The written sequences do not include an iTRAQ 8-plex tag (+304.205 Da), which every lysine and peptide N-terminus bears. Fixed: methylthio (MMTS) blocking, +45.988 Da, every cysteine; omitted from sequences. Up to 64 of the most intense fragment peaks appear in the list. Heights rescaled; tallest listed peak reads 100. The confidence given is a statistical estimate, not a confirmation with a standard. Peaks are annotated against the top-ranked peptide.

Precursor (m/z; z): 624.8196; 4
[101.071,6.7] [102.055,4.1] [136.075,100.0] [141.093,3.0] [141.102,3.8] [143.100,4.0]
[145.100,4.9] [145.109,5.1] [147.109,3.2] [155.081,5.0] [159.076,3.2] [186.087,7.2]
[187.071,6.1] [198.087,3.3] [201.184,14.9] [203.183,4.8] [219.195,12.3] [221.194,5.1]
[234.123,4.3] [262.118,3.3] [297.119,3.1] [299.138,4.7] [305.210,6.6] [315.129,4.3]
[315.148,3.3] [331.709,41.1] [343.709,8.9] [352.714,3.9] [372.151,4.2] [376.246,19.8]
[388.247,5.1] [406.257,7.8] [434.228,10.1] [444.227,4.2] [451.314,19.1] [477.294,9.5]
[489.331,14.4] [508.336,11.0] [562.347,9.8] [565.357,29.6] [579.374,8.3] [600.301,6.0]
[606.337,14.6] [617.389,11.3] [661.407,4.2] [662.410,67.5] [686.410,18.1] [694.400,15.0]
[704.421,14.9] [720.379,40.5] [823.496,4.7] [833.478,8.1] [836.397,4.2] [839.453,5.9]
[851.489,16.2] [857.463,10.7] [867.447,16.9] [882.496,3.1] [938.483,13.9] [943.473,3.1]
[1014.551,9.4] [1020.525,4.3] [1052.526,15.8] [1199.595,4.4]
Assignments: 451.31 = y(1) +K; 508.34 = y(2) +G; 565.36 = y(3) +G; 662.41 = y(4) +P; 331.71 = y(4)++; 882.50 = y(6) +GY; 406.26 = b(1) +T; 477.29 = b(2) +A; 606.34 = b(3) +E; 720.38 = b(4) +N; 867.45 = b(5) +F; 938.48 = b(6) +A; 1052.53 = b(7) +N; 1199.60 = b(8) +F; 839.45 = a(5); 155.08 = internal PG; 159.08 = internal TG; 186.09 = internal AN; 187.07 = internal GE; 234.12 = internal NF-CO; 262.12 = internal NF; 297.12 = internal AEN-H2O; 315.13 = internal AEN; 372.15 = internal GEQG; 101.07 = Imm-Q; 102.06 = Imm-E; 136.08 = Imm-Y; 305.21 = intact tag
Suggested sequence: TAENFANFTGEQGYPGGK (0.99)
Molecular formula: C97[13C]14H166N28[15N]2O35; Calculated mass: 2495.2542 Da; Error: -2.0 ppm; Matched intensity: 62%; Bonds covered: 13 of 17; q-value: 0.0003; Source protein: Chlorophyll a-b binding protein, chloroplastic (LOC123189406, W5AY52); Precursor neutral mass: 2495.249 Da; Order not fixed by the main ion series: T9-Q12, G13-Y14
Apparently also in the isolation window: ALQSFYYDQK (3+), giving 489.33 = b(2); 579.37 = y(2); 617.39 = b(3); 694.40 = y(3); 704.42 = b(4); 851.49 = b(5); 857.46 = y(4); 1014.55 = b(6); 1020.53 = y(5)

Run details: Taxon: Triticum aestivum. Sample details: strain: near-isogenic line pair qDSI.4B.1-8; material: flag leaf; time: 7 days after anthesis; fraction: 8. Protein cleavage by trypsin. Spectrometer: Q Exactive HF.